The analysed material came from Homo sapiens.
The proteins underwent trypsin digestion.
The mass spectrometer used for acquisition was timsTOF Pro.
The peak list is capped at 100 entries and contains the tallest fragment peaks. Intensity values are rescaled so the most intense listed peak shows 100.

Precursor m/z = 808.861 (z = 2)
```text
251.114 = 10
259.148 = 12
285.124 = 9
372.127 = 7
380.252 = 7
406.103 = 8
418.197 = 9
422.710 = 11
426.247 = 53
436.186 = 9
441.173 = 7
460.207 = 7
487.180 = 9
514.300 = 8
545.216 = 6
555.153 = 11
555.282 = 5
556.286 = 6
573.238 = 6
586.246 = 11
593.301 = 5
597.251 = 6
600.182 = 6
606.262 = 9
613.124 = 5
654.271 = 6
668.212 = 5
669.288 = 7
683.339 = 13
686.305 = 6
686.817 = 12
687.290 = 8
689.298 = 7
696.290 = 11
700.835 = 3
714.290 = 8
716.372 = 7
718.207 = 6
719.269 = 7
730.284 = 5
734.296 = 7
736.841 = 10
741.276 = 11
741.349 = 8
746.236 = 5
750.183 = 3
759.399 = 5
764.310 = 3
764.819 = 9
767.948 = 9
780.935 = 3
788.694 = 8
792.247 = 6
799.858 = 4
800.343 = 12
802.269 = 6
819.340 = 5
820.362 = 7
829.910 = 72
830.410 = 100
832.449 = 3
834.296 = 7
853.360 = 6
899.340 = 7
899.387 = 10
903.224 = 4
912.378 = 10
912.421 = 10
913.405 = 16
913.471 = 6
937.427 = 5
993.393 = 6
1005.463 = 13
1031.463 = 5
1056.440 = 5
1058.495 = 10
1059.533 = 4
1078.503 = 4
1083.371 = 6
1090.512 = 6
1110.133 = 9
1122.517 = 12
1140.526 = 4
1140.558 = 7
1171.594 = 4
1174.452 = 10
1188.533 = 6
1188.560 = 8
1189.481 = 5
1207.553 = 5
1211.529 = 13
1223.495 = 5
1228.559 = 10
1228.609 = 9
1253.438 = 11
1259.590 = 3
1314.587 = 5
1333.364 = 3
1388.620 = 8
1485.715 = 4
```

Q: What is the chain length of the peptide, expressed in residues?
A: Residues: 16.

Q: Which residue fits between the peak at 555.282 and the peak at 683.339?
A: The match is glutamine (Q): gap 128.057, residue mass 128.059.

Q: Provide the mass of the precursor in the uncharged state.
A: In daltons, 1615.707, from (m/z − 1.00728) × 2.

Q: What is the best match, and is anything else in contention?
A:
#1 GSTGSSDLNDQEPGPR [0.99]

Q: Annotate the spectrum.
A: y4 426.25 | y5 555.28 | y6 683.34 | y8 912.42 | y10 1140.53 | y12 1314.59 | y13++ 686.31 | y14++ 736.84 | b9 819.34 | y10-H2O 1122.52 | b4-H2O 285.12 | b8-H2O 687.29 | b12-NH3 1174.45 | precursor-H2O++ 799.86 | precursor-NH3++ 800.34

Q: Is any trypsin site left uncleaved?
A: None were missed.

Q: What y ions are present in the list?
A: y4, y5, y6, y8, y10, y12, y13 and y14.